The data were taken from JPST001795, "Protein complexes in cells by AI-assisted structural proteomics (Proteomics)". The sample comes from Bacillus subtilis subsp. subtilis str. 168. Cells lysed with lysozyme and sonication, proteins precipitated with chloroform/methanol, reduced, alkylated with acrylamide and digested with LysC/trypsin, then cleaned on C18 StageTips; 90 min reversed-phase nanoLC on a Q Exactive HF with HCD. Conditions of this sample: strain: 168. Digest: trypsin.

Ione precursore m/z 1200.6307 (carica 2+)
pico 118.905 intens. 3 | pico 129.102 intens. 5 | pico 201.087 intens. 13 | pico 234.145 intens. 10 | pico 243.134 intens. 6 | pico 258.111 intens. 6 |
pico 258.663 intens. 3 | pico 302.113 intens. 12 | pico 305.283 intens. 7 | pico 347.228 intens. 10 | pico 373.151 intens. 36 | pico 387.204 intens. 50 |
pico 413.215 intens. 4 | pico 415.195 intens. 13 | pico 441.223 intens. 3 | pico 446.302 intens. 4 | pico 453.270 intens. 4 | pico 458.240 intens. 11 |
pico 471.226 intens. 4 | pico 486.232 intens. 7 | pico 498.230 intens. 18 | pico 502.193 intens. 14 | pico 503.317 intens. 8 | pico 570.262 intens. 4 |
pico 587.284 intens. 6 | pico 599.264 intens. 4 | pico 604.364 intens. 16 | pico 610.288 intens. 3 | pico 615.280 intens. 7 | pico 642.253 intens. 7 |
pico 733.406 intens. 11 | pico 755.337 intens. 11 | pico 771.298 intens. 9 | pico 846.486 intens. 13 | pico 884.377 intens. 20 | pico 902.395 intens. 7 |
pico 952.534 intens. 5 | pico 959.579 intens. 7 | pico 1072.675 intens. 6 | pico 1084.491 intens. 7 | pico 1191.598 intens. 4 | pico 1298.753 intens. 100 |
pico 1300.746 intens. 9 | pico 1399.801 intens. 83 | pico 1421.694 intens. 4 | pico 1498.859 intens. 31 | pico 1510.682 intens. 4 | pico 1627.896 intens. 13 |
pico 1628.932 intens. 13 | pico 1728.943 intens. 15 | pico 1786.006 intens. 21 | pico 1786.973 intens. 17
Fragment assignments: {"y2 +SK": 234.145, "y3 +I": 347.228, "y4 +V": 446.302, "y5 +G": 503.317, "y6 +T": 604.364, "y7 +E": 733.406, "y8 +L": 846.486, "y9 +L": 959.579, "y10 +L": 1072.675, "y12 +PE": 1298.753, "y13 +T": 1399.801, "y14 +V": 1498.859, "y15 +E": 1627.896, "y16 +T": 1728.943, "y17 +G": 1786.006, "b4": 415.195, "b5 +A": 486.232, "b6 +E": 615.280, "b9 +GTE": 902.395, "y1-H2O": 129.102, "b8-H2O": 755.337, "b9-H2O": 884.377, "b11-H2O": 1084.491, "a4": 387.204, "a5": 458.240, "a6": 587.284, "int(AE)": 201.087, "int(EL)": 243.134, "int(N(-nh3)GF)": 302.113, "int(N(-nh3)GFA)": 373.151, "int(PELL)": 453.270}
Best hit: LN(-nh3)GFAEGTEVTPELLLETGVISK
Estimated confidence: leaning, 70%
Alternative assignments: other (doubtful, 30%)
Neutral mass: 2399.247 Da